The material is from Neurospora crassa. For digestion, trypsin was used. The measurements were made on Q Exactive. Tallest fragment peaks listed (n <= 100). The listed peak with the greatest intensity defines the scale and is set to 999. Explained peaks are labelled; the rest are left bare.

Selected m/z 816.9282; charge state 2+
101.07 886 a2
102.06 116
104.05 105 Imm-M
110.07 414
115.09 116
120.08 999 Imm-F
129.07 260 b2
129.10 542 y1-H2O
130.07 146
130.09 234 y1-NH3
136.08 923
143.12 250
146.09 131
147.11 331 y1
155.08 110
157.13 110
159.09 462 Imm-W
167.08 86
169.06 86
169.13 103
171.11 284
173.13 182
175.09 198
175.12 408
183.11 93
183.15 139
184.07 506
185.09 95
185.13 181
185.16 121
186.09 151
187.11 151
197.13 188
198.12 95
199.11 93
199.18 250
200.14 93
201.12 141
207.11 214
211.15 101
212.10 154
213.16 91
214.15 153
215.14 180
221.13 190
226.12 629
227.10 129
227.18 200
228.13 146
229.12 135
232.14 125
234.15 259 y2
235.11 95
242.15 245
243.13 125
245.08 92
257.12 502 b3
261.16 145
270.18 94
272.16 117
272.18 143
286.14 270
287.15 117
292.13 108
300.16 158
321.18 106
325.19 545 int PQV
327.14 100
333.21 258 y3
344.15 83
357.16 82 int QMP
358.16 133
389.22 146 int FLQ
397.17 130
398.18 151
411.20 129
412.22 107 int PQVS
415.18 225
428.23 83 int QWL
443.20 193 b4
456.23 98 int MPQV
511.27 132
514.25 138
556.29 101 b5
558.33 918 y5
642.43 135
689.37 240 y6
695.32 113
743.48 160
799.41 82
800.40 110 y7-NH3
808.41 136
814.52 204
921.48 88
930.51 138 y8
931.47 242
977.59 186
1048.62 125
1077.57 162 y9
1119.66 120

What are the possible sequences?
AGQWLFLQMPQVSK (prob. 0.99)

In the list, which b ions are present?
b2, b3, b4 and b5.

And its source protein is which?
NADPH oxidase 1 (nox-1, Q7RW00), residues 271 to 284.

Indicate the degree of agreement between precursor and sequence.
We calculate m/z 816.9320, so the error is -4.6 ppm.

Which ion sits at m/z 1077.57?
What appears at m/z 1077.57 is y9, namely the last 9 residues (FLQMPQVSK), charge 1+.